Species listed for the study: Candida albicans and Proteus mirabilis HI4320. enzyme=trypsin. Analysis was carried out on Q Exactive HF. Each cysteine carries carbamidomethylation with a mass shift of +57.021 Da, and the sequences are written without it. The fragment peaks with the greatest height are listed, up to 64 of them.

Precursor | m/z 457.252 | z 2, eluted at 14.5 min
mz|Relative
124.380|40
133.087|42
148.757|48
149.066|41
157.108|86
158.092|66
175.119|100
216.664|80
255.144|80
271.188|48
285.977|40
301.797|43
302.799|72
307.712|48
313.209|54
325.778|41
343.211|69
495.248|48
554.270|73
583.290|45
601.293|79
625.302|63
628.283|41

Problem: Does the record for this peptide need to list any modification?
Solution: No modification to report.

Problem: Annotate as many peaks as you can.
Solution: 157.108 [y1-H2O+], 158.092 [y1-NH3+], 175.119 [y1+], 255.144 [y2-NH3+], 313.209 [b2+], 343.211 [y3+], 554.270 [b4-NH3+], 583.290 [y5-H2O+], 601.293 [y5+], 625.302 [b5-NH3+]

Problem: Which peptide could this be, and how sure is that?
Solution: RREEAPR
Probability: 85%
Lower-ranked matches: something unlisted (confidence 15%)

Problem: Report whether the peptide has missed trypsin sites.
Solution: Cleavage did not occur after R1 and R2; the total is 2.

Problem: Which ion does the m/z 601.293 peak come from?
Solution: At m/z 601.293 the ion is y5+, which denotes the last 5 residues (EEAPR), charge 1+.